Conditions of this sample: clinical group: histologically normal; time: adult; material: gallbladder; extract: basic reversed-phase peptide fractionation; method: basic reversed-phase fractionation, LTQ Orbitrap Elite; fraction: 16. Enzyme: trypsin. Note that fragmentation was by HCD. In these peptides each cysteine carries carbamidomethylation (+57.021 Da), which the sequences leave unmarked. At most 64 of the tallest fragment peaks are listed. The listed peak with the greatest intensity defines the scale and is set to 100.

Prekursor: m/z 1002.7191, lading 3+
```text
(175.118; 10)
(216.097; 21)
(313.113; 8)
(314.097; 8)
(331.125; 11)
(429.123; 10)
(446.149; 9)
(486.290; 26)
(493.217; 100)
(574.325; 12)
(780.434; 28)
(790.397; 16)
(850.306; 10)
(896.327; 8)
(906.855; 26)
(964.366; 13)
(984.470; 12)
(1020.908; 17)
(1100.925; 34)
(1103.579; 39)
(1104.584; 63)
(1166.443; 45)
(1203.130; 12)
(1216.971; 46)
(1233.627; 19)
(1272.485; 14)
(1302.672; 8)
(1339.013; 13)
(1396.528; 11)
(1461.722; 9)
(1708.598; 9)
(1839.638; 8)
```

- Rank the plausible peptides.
  TNDDQTMCLDINECERDACGN[Deamidated]GTCR
ID confidence: 99%

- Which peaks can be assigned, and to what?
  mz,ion
175.118,y1
493.217,y4
896.327,y8
850.306,y14++
906.855,y15++
964.366,y16++
1020.908,y17++
1100.925,y18++
1166.443,y19++
1216.971,y20++
216.097,b2
331.125,b3
446.149,b4
1272.485,y21-NH3++
313.113,b3-H2O
314.097,b3-NH3
429.123,b4-NH3

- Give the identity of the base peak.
  The peak at m/z 493.217 comes from y4, that is, the last 4 residues (GTCR), charge 1+.

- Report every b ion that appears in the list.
  b2, b3 and b4.

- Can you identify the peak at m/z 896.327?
  m/z: 896.327 | Ion: y8 | Description: the last 8 residues (ACGNGTCR), charge 1+